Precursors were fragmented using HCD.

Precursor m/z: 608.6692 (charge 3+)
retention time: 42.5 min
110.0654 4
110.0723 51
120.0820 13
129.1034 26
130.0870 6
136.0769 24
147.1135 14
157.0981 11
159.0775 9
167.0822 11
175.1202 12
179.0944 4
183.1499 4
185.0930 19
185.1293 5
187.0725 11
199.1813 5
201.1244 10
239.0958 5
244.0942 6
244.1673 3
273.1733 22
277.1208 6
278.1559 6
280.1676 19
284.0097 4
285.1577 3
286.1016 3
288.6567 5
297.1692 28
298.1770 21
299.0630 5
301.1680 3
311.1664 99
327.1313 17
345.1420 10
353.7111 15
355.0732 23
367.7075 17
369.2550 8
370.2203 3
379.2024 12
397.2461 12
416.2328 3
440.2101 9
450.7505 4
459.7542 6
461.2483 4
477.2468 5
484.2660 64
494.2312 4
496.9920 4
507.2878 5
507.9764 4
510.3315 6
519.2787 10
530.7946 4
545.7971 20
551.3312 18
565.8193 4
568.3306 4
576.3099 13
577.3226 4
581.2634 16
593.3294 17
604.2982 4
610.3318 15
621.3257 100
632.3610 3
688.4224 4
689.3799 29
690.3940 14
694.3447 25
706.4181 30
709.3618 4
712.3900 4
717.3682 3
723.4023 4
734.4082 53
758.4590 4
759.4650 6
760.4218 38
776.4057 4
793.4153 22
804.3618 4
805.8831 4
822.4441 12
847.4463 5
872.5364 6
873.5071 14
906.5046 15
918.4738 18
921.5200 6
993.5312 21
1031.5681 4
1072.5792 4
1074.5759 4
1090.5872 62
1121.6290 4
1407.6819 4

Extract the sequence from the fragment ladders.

The precursor appears at m/z 608.6692 with charge 3+; its neutral mass is 1822.986 Da.

y series, reading in from the C-terminus, initial value water plus a proton (19.018):
y1 147.1135: +128.0957 = K
y2 278.1559: +131.0424 = M
y3 379.2024: +101.0465 = T
y4 494.2312: +115.0288 = D
y5 581.2634: +87.0322 = S
y6 694.3447: +113.0813 = L/I
y7 793.4153: +99.0706 = V
y8 906.5046: +113.0893 = L/I
y9 993.5312: +87.0266 = S
y10 1090.5872: +97.0560 = P
Final y -> MH+: 733.41 = a stretch that the mass alone does not identify

The b series goes from the N-terminus, and its starting value is a proton (1.007):
b ion 370.2203: +369.2130 = a stretch that the mass alone does not identify
b ion 484.2660: +114.0457 = N
b ion 621.3257: +137.0597 = H
b ion 734.4082: +113.0825 = L/I
b ion 1031.5681: +297.1599 = a stretch that the mass alone does not identify

Sequence with mass gaps: {369.2130}NHLPSLVLSDTMK. Read L as L or I.

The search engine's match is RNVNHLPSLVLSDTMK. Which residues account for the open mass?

369.2130 = RNV (calculated 369.212)
Calculated mass 1822.972 Da; observed 1822.986 Da.

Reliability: 0.99
Explained peaks:
H immonium	110.07
y1-H2O	129.10
y1-NH3	130.09
b2(2+)	136.08
y1	147.11
int. PS-CO	157.10
int. PS-H2O	167.08
int. PS	185.09
int. SL	201.12
y2	278.16
int. LPS-H2O	280.17
int. LPS	298.18
b5(2+)	311.17
b6(2+)	367.71
b3	370.22
y3	379.20
int. PSLV	397.25
b7(2+)	416.23
b8-H2O(2+)	450.75
b8(2+)	459.75
b4	484.27
y4	494.23
b9-H2O(2+)	507.29
int. PSLVL	510.33
y10(2+)	545.80
b10(2+)	565.82
y5	581.26
y11-H2O(2+)	593.33
b5-NH3	604.30
b5	621.33
y6	694.34
a6	706.42
b13(2+)	723.40
b6	734.41
y7	793.42
y8	906.50
y9	993.53
b9	1031.57
y10-H2O	1072.58
y10	1090.59